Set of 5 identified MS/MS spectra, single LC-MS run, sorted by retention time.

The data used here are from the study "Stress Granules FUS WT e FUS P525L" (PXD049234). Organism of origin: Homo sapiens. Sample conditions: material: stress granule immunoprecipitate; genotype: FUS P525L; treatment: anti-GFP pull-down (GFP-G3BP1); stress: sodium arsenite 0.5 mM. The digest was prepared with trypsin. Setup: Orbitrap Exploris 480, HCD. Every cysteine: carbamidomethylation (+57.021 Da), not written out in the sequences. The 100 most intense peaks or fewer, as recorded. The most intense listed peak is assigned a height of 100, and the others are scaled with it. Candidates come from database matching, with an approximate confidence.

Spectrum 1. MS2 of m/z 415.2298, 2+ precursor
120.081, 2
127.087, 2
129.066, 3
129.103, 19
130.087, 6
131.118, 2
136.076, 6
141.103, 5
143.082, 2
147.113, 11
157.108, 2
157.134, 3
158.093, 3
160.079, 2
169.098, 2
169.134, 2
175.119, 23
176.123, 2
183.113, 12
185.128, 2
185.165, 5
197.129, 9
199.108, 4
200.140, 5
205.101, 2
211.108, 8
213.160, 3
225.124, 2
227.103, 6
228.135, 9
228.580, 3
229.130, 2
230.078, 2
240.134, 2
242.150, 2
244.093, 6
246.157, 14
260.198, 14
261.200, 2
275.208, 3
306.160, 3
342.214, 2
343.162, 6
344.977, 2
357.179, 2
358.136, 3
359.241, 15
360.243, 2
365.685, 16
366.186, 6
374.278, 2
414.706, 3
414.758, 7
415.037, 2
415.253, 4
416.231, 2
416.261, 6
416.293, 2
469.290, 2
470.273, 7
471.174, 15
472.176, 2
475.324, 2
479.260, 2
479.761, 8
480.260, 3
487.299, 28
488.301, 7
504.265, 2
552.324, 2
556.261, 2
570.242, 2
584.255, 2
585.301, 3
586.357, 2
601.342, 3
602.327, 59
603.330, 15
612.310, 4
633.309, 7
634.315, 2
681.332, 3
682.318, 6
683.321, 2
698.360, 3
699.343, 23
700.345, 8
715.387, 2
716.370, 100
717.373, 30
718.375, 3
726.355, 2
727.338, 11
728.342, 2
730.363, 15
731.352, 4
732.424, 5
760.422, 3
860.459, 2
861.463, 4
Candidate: INDQLAR (high, 99%)
Error: -0.4 ppm; Matched intensity: 57%; Bond coverage: 6 of 6; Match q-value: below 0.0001; Taxon: Homo sapiens
Assignments:
mz,ion
157.108,y1-H2O
157.134,int(LA-CO)
158.093,y1-NH3
175.119,y1
176.123,y1 M+1
185.128,int(LA)
200.140,a2
211.108,b2-NH3
228.135,b2
229.130,y2-NH3
230.078,int(ND)
242.150,int(QL)
244.093,int(DQ)
246.157,y2
342.214,y3-NH3
343.162,b3
357.179,int(DQL)
358.136,int(NDQ)
359.241,y3
360.243,y3 M+1
469.290,y4-H2O
470.273,y4-NH3
487.299,y4
488.301,y4 M+1
585.301,y5-NH3
602.327,y5
603.330,y5 M+1
698.360,y6-H2O
699.343,y6-NH3
700.345,y6-NH3 M+1
716.370,y6
717.373,y6 M+1
718.375,y6 M+2

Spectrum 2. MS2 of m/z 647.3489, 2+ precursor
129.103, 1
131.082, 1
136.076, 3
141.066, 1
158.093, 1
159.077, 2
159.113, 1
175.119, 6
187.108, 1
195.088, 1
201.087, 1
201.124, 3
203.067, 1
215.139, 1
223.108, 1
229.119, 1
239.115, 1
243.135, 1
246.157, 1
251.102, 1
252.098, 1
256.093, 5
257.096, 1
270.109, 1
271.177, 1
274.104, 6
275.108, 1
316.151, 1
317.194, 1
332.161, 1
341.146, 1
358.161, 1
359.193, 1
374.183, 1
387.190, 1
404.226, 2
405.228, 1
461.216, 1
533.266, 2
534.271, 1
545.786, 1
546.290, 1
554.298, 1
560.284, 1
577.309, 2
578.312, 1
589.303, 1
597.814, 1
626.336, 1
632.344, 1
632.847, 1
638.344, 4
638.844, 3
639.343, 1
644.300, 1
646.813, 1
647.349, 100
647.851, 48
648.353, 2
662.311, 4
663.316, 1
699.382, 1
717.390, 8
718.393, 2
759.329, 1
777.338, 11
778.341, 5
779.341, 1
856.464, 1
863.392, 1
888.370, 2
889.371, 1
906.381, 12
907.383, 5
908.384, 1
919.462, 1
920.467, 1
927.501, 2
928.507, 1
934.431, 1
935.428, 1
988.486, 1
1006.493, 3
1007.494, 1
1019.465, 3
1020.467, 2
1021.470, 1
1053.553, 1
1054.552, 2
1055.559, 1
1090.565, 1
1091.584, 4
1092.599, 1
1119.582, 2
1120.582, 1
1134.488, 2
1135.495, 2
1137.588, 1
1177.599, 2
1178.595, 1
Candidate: VSYARPSSASIR (high, 99%)
Error: -0.3 ppm; Matched intensity: 67%; Bond coverage: 6 of 11; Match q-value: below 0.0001
Assignments:
mz,ion
136.076,Imm-Y
158.093,y1-NH3
159.113,a2
175.119,y1
187.108,b2
271.177,y2-NH3
332.161,b3-H2O
359.193,int(SASI)
545.786,y10-NH3++
546.290,y10-NH3++ M+1
554.298,y10++
577.309,b5
578.312,b5 M+1
589.303,y11-NH3++
597.814,y11++
638.344,p-H2O++
638.844,p-H2O++ M+1
639.343,p-H2O++ M+2
647.349,p++
647.851,p++ M+1
648.353,p++ M+2
699.382,y7-H2O
717.390,y7
718.393,y7 M+1
856.464,y8-NH3
919.462,b9
920.467,b9 M+1
927.501,y9-NH3
928.507,y9-NH3 M+1
988.486,b10-H2O
1006.493,b10
1007.494,b10 M+1
1090.565,y10-NH3
1091.584,a11
1119.582,b11
1120.582,b11 M+1
1177.599,y11-NH3
1178.595,y11-NH3 M+1
Probably co-isolated: ASDLEDEESAAR (2+, m/z 646.78): b2 159.077, y2 246.157, b3 274.104, y3 317.194, b4 387.190, y4 404.226, y5 533.266, y6 662.311, y7 777.338, y8 906.381, y9 1019.465, y10 1134.488

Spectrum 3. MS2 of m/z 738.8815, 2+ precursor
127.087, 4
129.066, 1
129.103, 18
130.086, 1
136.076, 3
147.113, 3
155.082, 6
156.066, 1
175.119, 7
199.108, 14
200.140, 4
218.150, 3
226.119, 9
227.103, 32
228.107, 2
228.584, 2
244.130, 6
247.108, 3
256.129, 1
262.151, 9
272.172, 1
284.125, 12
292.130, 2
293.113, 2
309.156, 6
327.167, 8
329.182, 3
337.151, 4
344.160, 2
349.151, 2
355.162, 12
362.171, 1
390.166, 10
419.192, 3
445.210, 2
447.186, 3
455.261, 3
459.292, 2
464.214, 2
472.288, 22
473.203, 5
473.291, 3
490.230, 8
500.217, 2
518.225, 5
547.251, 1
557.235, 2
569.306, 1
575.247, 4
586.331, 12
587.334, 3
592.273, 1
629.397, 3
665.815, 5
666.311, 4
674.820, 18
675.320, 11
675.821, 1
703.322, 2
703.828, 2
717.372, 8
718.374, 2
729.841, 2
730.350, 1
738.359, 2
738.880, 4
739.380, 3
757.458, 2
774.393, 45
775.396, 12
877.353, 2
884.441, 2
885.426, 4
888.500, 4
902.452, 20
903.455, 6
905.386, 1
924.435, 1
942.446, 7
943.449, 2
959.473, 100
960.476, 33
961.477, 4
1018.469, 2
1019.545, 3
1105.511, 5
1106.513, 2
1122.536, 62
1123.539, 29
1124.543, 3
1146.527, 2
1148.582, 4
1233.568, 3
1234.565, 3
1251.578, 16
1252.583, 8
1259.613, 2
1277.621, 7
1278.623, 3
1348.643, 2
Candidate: AKEEMMQGIQIAK (fairly high, 90%)
Error: +0.6 ppm; Matched intensity: 10%; Bond coverage: 11 of 12; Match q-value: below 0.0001; Taxon: Homo sapiens
Assignments:
mz,ion
129.103,y1-H2O
130.086,y1-NH3
147.113,y1
200.140,b2
218.150,y2
329.182,b3
459.292,y4
629.397,y6
738.880,p++
739.380,p++ M+1
757.458,y7
888.500,y8
905.386,b8
1018.469,b9
1019.545,y9
1146.527,b10
1148.582,y10
1259.613,b11
1277.621,y11
1278.623,y11 M+1
Probably co-isolated: AGPEYGQGMNPISR (2+, m/z 738.85): b2 129.066, y1 175.119, b3 226.119, y2 262.151, b4 355.162, y4 472.288, b5 518.225, b6 575.247, y5 586.331, y6 717.372, y7 774.393, y8 902.452, y9 959.473, y10 1122.536, y11 1251.578

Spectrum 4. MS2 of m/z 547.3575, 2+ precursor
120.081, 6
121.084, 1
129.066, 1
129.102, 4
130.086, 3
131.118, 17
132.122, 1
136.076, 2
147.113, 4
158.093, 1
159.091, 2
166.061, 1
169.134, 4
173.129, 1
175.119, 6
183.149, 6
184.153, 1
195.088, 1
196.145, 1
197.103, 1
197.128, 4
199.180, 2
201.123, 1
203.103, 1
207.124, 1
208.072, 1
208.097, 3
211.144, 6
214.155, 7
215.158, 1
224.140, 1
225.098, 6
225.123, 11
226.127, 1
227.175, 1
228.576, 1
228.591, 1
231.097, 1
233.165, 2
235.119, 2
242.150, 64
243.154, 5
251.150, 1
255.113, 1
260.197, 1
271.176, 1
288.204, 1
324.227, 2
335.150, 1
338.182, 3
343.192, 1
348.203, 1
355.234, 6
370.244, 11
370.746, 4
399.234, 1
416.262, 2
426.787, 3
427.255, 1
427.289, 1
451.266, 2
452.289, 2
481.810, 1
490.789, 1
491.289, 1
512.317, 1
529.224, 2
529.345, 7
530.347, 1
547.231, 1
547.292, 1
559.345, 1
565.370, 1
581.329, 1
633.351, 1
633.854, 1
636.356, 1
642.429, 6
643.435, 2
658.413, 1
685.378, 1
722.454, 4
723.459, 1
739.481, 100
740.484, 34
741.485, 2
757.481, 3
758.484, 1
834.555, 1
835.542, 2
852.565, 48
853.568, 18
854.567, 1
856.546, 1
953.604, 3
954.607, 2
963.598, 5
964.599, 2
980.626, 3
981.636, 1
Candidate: IQLPIIQLR (high, 99%)
Error: -1.3 ppm; Matched intensity: 78%; Bond coverage: 8 of 8; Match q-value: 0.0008; Taxon: Homo sapiens
Assignments:
mz,ion
158.093,y1-NH3
175.119,y1
183.149,int(LP-CO)
184.153,int(LP-CO) M+1
199.180,int(II-CO)
211.144,int(LP)
214.155,a2
215.158,a2 M+1
224.140,b2-H2O
225.123,b2-NH3
226.127,b2-NH3 M+1
227.175,int(II)
242.150,b2
243.154,b2 M+1
271.176,y2-NH3
288.204,y2
324.227,int(LPI)
355.234,b3
370.244,y6++
370.746,y6++ M+1
399.234,y3-NH3
416.262,y3
426.787,y7++
427.289,y7++ M+1
452.289,b4
512.317,y4-NH3
529.345,y4
530.347,y4 M+1
565.370,b5
642.429,y5
643.435,y5 M+1
722.454,y6-NH3
723.459,y6-NH3 M+1
739.481,y6
740.484,y6 M+1
741.485,y6 M+2
835.542,y7-NH3
852.565,y7
853.568,y7 M+1
854.567,y7 M+2
963.598,y8-NH3
964.599,y8-NH3 M+1
980.626,y8
981.636,y8 M+1

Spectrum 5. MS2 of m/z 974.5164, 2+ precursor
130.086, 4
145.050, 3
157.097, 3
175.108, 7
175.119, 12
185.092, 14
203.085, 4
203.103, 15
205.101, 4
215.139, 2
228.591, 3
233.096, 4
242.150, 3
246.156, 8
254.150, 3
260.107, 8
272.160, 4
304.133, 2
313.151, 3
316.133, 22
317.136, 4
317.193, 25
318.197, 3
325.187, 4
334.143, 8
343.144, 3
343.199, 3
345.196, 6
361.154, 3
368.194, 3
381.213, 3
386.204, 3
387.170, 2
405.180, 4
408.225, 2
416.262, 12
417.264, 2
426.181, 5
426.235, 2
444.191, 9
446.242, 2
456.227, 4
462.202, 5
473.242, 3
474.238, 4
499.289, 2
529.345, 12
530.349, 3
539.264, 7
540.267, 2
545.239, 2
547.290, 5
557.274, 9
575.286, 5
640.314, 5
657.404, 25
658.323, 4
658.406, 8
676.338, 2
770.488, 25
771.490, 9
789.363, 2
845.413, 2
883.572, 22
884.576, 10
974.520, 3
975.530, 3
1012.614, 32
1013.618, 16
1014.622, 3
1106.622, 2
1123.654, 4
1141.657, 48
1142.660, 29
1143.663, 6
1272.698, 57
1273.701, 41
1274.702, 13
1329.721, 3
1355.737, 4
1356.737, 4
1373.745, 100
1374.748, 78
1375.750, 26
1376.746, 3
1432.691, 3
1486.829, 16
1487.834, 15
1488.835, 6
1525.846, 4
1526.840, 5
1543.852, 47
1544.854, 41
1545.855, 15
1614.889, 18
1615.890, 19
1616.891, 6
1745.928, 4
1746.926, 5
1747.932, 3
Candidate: TTMAGLTMEELIQLVAAR (high, 99%)
Error: +0.7 ppm; Matched intensity: 92%; Bond coverage: 16 of 17; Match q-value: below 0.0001; Taxon: Homo sapiens
Assignments:
mz,ion
175.108,a2
175.119,y1
185.092,b2-H2O
203.085,int(MA)
203.103,b2
205.101,int(TM-CO)
215.139,int(LT)
233.096,int(TM)
242.150,int(IQ)
246.156,y2
254.150,int(GLT-H2O)
260.107,int(MAG)
272.160,int(GLT)
304.133,int(TMA)
316.133,b3-H2O
317.136,b3-H2O M+1
317.193,y3
318.197,y3 M+1
334.143,b3
343.199,int(AGLT)
361.154,int(TMAG)
387.170,b4-H2O
405.180,b4
416.262,y4
417.264,y4 M+1
444.191,b5-H2O
462.202,b5
529.345,y5
530.349,y5 M+1
547.290,a6
557.274,b6-H2O
575.286,b6
657.404,y6
658.323,b7-H2O
658.406,y6 M+1
676.338,b7
770.488,y7
771.490,y7 M+1
789.363,b8-H2O
883.572,y8
884.576,y8 M+1
974.520,p++
1012.614,y9
1013.618,y9 M+1
1014.622,y9 M+2
1123.654,y10-H2O
1141.657,y10
1142.660,y10 M+1
1143.663,y10 M+2
1272.698,y11
1273.701,y11 M+1
1274.702,y11 M+2
1355.737,y12-H2O
1356.737,y12-H2O M+1
1373.745,y12
1374.748,y12 M+1
1375.750,y12 M+2
1376.746,y12 M+3
1486.829,y13
1487.834,y13 M+1
1488.835,y13 M+2
1525.846,y14-H2O
1526.840,y14-H2O M+1
1543.852,y14
1544.854,y14 M+1
1545.855,y14 M+2
1614.889,y15
1615.890,y15 M+1
1616.891,y15 M+2
1745.928,y16
1746.926,y16 M+1
1747.932,y16 M+2